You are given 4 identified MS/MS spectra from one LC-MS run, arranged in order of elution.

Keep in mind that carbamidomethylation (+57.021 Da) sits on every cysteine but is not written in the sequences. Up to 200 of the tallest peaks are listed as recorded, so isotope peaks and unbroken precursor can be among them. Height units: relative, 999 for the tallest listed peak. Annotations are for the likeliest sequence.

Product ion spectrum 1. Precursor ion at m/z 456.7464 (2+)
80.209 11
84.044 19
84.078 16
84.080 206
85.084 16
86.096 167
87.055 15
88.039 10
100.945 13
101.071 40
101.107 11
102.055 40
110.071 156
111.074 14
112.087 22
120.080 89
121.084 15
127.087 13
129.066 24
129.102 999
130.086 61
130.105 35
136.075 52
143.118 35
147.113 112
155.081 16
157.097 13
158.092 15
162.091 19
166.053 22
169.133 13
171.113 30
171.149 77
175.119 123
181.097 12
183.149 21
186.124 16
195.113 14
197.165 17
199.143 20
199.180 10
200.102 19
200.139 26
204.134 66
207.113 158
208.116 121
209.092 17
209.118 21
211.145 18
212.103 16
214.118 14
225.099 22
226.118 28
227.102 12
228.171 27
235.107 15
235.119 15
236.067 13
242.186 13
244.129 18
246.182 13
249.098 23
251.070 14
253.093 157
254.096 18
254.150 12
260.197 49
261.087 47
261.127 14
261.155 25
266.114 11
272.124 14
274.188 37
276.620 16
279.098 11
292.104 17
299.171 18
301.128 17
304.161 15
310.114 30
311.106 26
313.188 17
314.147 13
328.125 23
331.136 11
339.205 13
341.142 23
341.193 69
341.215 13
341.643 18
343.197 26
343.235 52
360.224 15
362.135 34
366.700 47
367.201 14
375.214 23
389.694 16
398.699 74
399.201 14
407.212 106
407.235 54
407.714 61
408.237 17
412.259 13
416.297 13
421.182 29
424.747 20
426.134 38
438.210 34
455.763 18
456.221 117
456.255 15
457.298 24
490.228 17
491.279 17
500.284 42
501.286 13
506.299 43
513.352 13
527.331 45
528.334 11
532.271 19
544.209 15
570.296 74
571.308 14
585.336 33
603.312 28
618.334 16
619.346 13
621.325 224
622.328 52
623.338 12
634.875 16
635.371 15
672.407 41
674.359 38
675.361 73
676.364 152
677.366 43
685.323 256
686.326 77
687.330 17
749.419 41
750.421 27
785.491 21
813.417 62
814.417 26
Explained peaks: 147.113 = y1, 260.197 = y2, 570.296 = y4, 685.323 = y5, 813.417 = y6, 407.212 = y6^2, 228.171 = b2, 343.197 = b3, 129.102 = y1-H2O, 130.086 = y1-NH3, 242.186 = y2-H2O, 398.699 = y6-NH3^2, 211.145 = b2-NH3, 426.134 = int DFM[Dioxidation], 84.080 = K-NH3 immonium, 86.096 = L/I immonium, 88.039 = D immonium, 101.107 = K immonium, 120.080 = F immonium, 85.084 = K-NH3 immonium isotope, 121.084 = F immonium isotope, 130.105 = y1-H2O isotope, 399.201 = y6-NH3^2 isotope, 407.714 = y6^2 isotope, 686.326 = y5 isotope, 687.330 = y5 2nd isotope, 814.417 = y6 isotope
Top candidate: VKDFM[Dioxidation]LK
Chance of being right: 90%
Bonds covered: 5 of 6
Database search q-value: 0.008
Residues the ladder does not order: F4-M5

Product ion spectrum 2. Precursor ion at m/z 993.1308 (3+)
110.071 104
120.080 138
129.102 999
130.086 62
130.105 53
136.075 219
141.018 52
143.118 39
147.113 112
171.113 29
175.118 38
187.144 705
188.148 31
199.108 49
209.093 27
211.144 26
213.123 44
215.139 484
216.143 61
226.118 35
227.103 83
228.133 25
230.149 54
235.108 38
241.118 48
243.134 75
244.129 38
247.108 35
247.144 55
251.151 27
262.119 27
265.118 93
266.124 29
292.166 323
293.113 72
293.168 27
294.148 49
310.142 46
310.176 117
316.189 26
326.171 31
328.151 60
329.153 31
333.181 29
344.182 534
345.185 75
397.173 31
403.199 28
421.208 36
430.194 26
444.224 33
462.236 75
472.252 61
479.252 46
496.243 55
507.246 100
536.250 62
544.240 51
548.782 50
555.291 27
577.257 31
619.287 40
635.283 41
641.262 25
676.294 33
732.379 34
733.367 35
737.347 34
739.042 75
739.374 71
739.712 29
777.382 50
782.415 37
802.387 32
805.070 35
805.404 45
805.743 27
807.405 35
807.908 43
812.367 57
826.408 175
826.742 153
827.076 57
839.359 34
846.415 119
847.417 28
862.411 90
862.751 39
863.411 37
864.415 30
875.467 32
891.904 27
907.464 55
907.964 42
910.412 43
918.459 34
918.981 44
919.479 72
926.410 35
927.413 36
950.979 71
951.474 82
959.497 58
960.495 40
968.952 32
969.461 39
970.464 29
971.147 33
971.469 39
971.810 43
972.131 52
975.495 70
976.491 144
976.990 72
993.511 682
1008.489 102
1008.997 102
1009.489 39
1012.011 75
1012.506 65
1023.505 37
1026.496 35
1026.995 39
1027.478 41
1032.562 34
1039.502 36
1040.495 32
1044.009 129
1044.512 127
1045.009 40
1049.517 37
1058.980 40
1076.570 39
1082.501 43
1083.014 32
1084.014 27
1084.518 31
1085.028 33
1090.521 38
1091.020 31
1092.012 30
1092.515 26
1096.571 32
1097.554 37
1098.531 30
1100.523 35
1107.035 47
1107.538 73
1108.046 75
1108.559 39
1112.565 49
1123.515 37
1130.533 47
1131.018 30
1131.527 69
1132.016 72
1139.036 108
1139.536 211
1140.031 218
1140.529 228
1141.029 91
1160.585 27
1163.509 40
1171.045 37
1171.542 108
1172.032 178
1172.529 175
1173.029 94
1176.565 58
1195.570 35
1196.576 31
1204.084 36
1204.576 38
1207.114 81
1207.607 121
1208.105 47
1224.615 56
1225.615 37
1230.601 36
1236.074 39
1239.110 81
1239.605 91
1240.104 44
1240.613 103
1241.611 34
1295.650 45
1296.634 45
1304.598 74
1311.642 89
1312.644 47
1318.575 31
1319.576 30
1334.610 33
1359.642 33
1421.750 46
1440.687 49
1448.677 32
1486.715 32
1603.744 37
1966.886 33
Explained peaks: 147.113 = y1, 294.148 = y2, 536.250 = y5, 812.367 = y7, 926.410 = y8, 1039.502 = y9, 1176.565 = y10, 1304.598 = y12, 1058.980 = y19^2, 1123.515 = y20^2, 1172.032 = y21^2, 1236.074 = y22^2, 215.139 = b2, 344.182 = b3, 507.246 = b4, 1049.517 = b9, 737.347 = b12^2, 1026.496 = b18^2, 129.102 = y1-H2O, 130.086 = y1-NH3, 230.149 = y2-CH4SO, 472.252 = y5-CH4SO, 635.283 = y6-CH4SO, 862.411 = y8-CH4SO, 975.495 = y9-CH4SO, 1240.613 = y12-CH4SO, 1311.642 = y13-CH4SO, 1440.687 = y14-CH4SO, 1140.031 = y21-CH4SO^2, 1163.509 = y21-NH3^2, 326.171 = b3-H2O, 1131.527 = b20-NH3^2, 187.144 = a2, 316.189 = a3, 479.252 = a4, 266.124 = int GAH, 310.142 = int PET-H2O, 328.151 = int PET, 403.199 = int EYK-H2O, 421.208 = int EYK, 676.294 = int PETSFN, 110.071 = H immonium, 120.080 = F immonium, 136.075 = Y immonium, 130.105 = y1-H2O isotope, 188.148 = a2 isotope, 216.143 = b2 isotope, 329.153 = int PET isotope, 345.185 = b3 isotope, 863.411 = y8-CH4SO isotope, 864.415 = y8-CH4SO 2nd isotope, 927.413 = y8 isotope, 1026.995 = b18^2 isotope, 1140.529 = y21-CH4SO^2 isotope, 1141.029 = y21-CH4SO^2 2nd isotope, 1172.529 = y21^2 isotope, 1173.029 = y21^2 2nd isotope, 1241.611 = y12-CH4SO isotope, 1312.644 = y13-CH4SO isotope
Top candidate: TIEYKPETSFNYEAGAHLNLM[Dioxidation]GGQM[Oxidation]K
Chance of being right: 90%
Bonds covered: 16 of 25
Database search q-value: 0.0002
Residues the ladder does not order: T1-I2, T8-S9, F10-Y12, E13-A14, G15-A16, L20-M21, G22-Q24

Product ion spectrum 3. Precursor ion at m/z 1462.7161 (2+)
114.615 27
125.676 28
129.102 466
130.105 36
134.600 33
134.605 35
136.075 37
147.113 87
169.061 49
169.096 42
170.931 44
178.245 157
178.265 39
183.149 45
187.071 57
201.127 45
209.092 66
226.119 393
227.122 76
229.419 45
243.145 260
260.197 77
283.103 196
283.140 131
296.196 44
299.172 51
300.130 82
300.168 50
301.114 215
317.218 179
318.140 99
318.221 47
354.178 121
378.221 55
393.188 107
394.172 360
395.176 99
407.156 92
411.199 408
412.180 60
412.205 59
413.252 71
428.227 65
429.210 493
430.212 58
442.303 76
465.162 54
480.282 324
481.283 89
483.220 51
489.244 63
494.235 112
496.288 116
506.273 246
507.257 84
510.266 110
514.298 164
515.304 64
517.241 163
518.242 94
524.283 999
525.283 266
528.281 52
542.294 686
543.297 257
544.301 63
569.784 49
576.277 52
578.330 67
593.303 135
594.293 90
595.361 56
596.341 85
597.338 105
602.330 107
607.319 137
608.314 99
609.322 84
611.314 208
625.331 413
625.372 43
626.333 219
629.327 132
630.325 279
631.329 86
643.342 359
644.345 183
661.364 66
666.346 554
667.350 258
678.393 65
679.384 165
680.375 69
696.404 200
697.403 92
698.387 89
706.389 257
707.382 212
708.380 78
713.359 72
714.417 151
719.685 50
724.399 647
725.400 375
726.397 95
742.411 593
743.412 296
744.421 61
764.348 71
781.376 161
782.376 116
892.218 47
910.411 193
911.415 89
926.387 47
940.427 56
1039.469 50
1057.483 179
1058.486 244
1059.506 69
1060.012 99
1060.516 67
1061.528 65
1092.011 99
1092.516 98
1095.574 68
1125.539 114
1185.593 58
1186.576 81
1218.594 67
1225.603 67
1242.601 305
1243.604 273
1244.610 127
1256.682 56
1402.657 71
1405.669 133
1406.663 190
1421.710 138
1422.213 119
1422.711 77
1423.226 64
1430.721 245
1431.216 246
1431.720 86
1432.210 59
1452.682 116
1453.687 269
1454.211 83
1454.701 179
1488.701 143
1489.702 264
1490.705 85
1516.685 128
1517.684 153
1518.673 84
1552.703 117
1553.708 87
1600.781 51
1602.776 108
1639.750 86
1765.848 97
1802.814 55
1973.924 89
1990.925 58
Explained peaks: 147.113 = y1, 260.197 = y2, 317.218 = y3, 480.282 = y4, 666.346 = y6, 781.376 = y7, 910.411 = y8, 1057.483 = y9, 1242.601 = y11, 1405.669 = y12, 1552.703 = y13, 187.071 = b2, 301.114 = b3, 429.210 = b4, 542.294 = b5, 643.342 = b6, 742.411 = b7, 1095.574 = b11, 129.102 = y1-H2O, 764.348 = y7-NH3, 1039.469 = y9-H2O, 1488.701 = y13-CH4SO, 169.061 = b2-H2O, 283.103 = b3-H2O, 411.199 = b4-H2O, 412.180 = b4-NH3, 524.283 = b5-H2O, 625.331 = b6-H2O, 724.399 = b7-H2O, 514.298 = a5, 714.417 = a7, 169.096 = int PA, 226.119 = int PAG, 243.145 = int NK, 300.168 = int GNK, 354.178 = int PAGQ, 407.156 = int GEYG, 413.252 = int GNKI, 442.303 = int KITV, 465.162 = int DGEY, 517.241 = int PAGQY, 630.325 = int PAGQYI, 136.075 = Y immonium, 130.105 = y1-H2O isotope, 227.122 = int PAG isotope, 318.221 = y3 isotope, 412.205 = b4-H2O isotope, 430.212 = b4 isotope, 481.283 = y4 isotope, 515.304 = a5 isotope, 518.242 = int PAGQY isotope, 525.283 = b5-H2O isotope, 543.297 = b5 isotope, 544.301 = b5 2nd isotope, 626.333 = b6-H2O isotope, 631.329 = int PAGQYI isotope, 644.345 = b6 isotope, 667.350 = y6 isotope, 725.400 = b7-H2O isotope, 726.397 = b7-H2O 2nd isotope, 743.412 = b7 isotope, 744.421 = b7 2nd isotope, 782.376 = y7 isotope, 911.415 = y8 isotope, 1058.486 = y9 isotope, 1243.604 = y11 isotope, 1244.610 = y11 2nd isotope, 1406.663 = y12 isotope, 1489.702 = y13-CH4SO isotope, 1490.705 = y13-CH4SO 2nd isotope, 1553.708 = y13 isotope
Top candidate: EGNKITVPAGQYIM[Oxidation]YGKFEDGEYGIK with an M+1 precursor
Chance of being right: 99%
Bonds covered: 18 of 25
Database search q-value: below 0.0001
Residues the ladder does not order: E1-G2, P8-Q11, Y12-I13, G16-K17, G21-E22

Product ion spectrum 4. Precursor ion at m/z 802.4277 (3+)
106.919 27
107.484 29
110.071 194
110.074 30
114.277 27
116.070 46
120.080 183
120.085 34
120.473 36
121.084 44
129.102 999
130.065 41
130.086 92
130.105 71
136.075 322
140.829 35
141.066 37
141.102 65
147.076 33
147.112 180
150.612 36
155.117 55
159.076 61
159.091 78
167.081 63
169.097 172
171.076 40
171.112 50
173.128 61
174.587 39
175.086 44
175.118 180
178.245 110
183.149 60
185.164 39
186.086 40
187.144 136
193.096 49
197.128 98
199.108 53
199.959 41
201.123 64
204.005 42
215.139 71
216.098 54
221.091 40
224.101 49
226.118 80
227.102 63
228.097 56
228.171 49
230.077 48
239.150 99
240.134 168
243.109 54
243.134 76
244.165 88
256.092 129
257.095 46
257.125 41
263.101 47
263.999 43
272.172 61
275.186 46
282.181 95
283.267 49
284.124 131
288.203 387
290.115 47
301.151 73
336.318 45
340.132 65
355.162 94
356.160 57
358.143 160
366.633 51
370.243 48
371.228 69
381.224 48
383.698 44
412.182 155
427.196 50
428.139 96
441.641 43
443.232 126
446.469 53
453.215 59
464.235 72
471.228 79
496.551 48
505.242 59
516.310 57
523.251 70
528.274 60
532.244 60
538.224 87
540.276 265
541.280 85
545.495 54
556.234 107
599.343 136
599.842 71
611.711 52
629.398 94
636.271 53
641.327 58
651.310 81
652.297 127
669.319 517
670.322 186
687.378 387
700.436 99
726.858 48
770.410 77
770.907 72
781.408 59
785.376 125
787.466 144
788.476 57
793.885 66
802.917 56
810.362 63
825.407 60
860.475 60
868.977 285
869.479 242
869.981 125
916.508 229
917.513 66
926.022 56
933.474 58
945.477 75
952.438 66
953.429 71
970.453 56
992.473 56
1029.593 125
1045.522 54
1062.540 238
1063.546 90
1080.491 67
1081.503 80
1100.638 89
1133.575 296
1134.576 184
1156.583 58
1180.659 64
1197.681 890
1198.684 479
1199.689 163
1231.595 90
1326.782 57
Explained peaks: 147.112 = y1, 516.310 = y4, 629.398 = y5, 700.436 = y6, 787.466 = y7, 916.508 = y8, 1029.593 = y9, 1100.638 = y10, 1197.681 = y11, 599.343 = y11^2, 868.977 = y16^2, 256.092 = b2, 428.139 = b4, 556.234 = b5, 669.319 = b6, 952.438 = b9, 1080.491 = b10, 945.477 = b18^2, 129.102 = y1-H2O, 130.086 = y1-NH3, 370.243 = y3-H2O, 371.228 = y3-NH3, 1180.659 = y11-NH3, 860.475 = y16-NH3^2, 538.224 = b5-H2O, 651.310 = b6-H2O, 652.297 = b6-NH3, 228.097 = a2, 641.327 = a6, 282.181 = int IPA, 284.124 = int PAD, 301.151 = int GDK, 412.182 = int PADQ, 540.276 = int PADQK, 130.105 = y1-H2O isotope, 257.095 = b2 isotope, 541.280 = int PADQK isotope, 599.842 = y11^2 isotope, 670.322 = b6 isotope, 788.476 = y7 isotope, 869.479 = y16^2 isotope, 869.981 = y16^2 2nd isotope, 917.513 = y8 isotope, 1081.503 = b10 isotope, 1198.684 = y11 isotope, 1199.689 = y11 2nd isotope
Top candidate: [Delta:H(2)C(2)]-DNGDKIPADQKPAIESALQQLK
Chance of being right: 85%
Bonds covered: 15 of 21
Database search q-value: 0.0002
From protein: Chaperone protein DnaK (dnaK, A0A2G8I9B2)
Residues the ladder does not order: D1-N2, G3-D4, P7-D9, Q19-L21

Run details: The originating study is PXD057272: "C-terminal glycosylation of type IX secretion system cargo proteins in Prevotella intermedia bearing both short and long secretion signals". The sample originates from Prevotella intermedia ATCC 25611 = DSM 20706. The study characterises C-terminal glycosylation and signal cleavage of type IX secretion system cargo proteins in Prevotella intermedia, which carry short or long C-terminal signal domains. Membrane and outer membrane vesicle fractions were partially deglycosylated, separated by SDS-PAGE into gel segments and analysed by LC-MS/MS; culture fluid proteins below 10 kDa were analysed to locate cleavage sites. Sample details: strain: ATCC 25611; medium: brain-heart infusion and tryptic soy broth with hemin, vitamin K and cysteine; time: 24 h growth. The protein sample was treated with trypsin for digestion. The mass spectrometer used for acquisition was Orbitrap Fusion Lumos.